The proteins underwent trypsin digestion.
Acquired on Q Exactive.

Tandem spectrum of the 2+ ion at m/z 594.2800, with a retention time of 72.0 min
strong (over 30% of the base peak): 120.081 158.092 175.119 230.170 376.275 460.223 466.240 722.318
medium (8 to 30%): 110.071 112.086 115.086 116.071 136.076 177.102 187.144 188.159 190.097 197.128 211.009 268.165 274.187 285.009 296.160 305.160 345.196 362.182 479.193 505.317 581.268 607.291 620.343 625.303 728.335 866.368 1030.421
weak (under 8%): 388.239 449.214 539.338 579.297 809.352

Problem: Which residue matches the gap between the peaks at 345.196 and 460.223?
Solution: Observed difference: 115.027. Matching residue: aspartate (D). Residue mass: 115.027.

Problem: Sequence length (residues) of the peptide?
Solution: 8 residues in total.

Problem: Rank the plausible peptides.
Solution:
1. (tmt)-DDFN(deam)SGFR 99%

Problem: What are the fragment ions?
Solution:
- y_4, 466.240
- imm F, 120.081
- y_1, 175.119
- intact tag, 230.170
- b_2, 460.223
- b_4, 722.318
- y_1-NH3, 158.092
- b_1, 345.196
- y_6, 728.335
- b_3, 607.291
- y_2-NH3, 305.160
- y_5, 581.268
- b_6, 866.368
- y_3-NH3, 362.182
- imm R-NH3, 112.086
- a_3, 579.297
- b_5, 809.352
- y_4-NH3, 449.214

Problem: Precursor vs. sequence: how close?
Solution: The error is -0.3 ppm, given a calculated m/z of 594.2802.